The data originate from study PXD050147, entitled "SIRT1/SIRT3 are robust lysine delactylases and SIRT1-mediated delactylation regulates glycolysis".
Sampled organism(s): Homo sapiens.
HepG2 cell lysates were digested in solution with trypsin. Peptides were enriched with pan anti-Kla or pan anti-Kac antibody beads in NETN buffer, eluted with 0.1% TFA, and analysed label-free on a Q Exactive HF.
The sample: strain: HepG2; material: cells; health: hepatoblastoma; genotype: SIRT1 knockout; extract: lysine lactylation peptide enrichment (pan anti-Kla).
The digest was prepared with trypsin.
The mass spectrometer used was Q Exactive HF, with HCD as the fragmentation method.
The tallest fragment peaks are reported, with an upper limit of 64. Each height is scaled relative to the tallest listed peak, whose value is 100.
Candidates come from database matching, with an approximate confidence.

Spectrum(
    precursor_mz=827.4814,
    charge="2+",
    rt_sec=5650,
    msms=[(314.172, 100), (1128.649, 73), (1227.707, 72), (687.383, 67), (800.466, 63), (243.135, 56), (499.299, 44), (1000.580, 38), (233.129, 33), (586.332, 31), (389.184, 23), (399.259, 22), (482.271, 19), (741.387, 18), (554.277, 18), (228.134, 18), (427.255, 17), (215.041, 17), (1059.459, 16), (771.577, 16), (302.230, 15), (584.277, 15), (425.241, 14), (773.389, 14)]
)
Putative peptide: LEAIVQK(+72.02)ITSPNIR
Reliability: 0.75
Precursor neutral mass: 1652.948 Da
Marked peaks:
499.30	y4
586.33	y5
687.38	y6
800.47	y7
1000.58	y8
1128.65	y9
1227.71	y10
243.14	b2
314.17	b3
427.26	b4
482.27	y4-17
399.26	a4
228.13	int. VQ